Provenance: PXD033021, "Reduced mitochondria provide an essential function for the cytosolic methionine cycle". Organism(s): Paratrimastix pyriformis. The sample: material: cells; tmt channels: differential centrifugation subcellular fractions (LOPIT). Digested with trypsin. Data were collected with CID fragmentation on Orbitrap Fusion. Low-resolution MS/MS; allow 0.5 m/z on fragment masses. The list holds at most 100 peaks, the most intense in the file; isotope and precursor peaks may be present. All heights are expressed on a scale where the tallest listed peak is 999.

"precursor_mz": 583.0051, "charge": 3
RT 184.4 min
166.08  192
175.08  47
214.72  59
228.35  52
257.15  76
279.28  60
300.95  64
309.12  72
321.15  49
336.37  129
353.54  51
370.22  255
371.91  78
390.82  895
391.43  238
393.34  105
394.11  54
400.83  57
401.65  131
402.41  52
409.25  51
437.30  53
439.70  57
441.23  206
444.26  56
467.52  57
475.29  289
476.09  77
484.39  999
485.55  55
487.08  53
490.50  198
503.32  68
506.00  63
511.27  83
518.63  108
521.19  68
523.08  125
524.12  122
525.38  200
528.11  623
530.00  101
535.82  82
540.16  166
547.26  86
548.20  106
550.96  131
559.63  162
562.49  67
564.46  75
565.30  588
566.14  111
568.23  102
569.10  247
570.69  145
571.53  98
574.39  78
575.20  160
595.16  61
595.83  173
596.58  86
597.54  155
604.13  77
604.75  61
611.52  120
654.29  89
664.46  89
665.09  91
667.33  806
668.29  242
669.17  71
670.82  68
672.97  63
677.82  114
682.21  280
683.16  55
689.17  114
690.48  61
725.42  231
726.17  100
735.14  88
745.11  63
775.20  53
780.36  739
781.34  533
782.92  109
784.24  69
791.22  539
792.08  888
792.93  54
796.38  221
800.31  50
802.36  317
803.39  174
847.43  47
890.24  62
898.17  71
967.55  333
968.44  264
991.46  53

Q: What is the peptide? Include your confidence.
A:
- [TMT6plex]-ALPGVIPASTAFNLF, probability 99%

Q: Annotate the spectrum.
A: 166.08 is y1, 279.28 is y2, 390.82 is b6++, 393.34 is y3, 511.27 is b3, 518.63 is b9++, 540.16 is y4, 568.23 is b4, 569.10 is b10++, 667.33 is b5, 668.29 is b5 isotope, 677.82 is b12++, 735.14 is b13++, 780.36 is b6, 791.22 is b14++, 967.55 is y9

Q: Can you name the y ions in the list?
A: y1, y2, y3, y4 and y9.

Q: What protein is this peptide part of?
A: Citrate lyase alpha chain (PAPYR_9652, A0ABQ8U7X2), residues 672 to 686.

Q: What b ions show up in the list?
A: b3, b4, b5, b6, b9, b10, b12, b13 and b14.

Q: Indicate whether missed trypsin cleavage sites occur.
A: Missed sites: 0.